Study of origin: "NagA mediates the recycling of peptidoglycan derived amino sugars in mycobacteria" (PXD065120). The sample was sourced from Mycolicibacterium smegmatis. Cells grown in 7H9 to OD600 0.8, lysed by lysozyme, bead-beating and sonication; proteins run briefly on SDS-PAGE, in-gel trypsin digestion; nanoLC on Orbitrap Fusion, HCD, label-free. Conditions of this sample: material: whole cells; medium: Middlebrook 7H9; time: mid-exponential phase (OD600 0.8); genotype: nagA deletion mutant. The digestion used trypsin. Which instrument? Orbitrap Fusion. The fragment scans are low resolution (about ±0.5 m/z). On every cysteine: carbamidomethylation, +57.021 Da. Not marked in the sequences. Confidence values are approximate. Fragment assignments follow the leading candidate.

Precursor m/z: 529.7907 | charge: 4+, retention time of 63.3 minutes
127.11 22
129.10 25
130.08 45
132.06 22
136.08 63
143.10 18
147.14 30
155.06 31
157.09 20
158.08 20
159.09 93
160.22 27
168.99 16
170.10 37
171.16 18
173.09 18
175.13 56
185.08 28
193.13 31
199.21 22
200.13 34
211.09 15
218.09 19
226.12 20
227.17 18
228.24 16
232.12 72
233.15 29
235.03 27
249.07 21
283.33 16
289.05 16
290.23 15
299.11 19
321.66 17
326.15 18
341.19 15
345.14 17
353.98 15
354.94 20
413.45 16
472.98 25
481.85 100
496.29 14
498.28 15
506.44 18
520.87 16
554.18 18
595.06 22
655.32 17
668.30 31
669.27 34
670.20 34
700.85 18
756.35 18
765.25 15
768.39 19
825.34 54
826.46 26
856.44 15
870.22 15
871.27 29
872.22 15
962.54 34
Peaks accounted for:
- y9^2+, 481.85
- imm. Y, 136.08
- y1, 175.13
- y8, 825.34
- y9, 962.54
- a2, 193.13
- y8 M+1, 826.46
- y11^2+, 595.06
- y1-18, 157.09
- y7, 768.39
- y5, 554.18
- y13^2+, 700.85
- y6, 655.32
- y8^2+, 413.45
- y14^2+, 765.25
Ranked matches:
1. YGPAGAAQVLLIHGLTGHGQR (99%)
Molecular formula: C94H150N30O26
Calculated mass: 2115.1338 Da
Precursor mass error: -0.0 ppm
Matched intensity: 30%
Order not fixed by the main ion series: Y1-A7, V9-L10, G17-Q20